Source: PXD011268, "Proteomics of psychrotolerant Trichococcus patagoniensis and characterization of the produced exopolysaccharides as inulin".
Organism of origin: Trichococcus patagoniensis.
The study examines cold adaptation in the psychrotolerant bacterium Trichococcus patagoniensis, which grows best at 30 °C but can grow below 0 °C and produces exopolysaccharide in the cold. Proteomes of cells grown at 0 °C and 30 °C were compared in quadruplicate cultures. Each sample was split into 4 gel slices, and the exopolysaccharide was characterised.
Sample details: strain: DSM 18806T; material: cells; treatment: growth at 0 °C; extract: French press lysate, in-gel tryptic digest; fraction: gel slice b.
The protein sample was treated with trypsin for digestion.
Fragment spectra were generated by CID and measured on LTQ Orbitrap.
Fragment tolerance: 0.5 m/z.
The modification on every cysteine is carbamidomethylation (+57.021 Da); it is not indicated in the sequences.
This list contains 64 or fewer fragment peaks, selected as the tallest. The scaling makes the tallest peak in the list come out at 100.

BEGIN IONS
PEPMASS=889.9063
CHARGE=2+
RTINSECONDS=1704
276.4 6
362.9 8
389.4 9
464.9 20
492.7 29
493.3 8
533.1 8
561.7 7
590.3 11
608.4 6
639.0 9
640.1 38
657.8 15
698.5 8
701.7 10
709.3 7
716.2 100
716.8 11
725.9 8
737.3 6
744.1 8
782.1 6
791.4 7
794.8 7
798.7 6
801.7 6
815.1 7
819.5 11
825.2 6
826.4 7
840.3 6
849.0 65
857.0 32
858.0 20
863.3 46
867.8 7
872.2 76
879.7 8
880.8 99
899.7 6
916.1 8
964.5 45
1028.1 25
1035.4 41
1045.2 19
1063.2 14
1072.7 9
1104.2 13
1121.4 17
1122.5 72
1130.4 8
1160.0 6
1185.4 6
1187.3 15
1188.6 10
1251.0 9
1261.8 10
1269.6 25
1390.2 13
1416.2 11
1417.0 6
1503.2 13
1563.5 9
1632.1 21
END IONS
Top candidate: QSM[Oxidation]FFSATM[Oxidation]PTEIEK (secure)
PTMs: oxidation on M3 and oxidation on M9
Calculated monoisotopic mass: 1777.7903 Da
Mass error: +4.4 ppm
Share of listed intensity explained: 50%
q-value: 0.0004
Source protein: ATP-dependent RNA helicase CshA (C8U37_11537, A0A2T5IGJ4)
Species: Trichococcus patagoniensis
Fragment ions: 362.9 is b3 | 561.7 is y10²⁺ | 639.0 is b5-H2O | 640.1 is b5-NH3 | 716.2 is y6 | 744.1 is b6 | 782.1 is y13²⁺ | 815.1 is b7 | 863.3 is y7 | 880.8 is p-H2O²⁺ | 916.1 is b8 | 964.5 is y8 | 1035.4 is y9 | 1045.2 is b9-H2O | 1063.2 is b9 | 1104.2 is y10-H2O | 1122.5 is y10 | 1269.6 is y11 | 1390.2 is b12 | 1563.5 is y13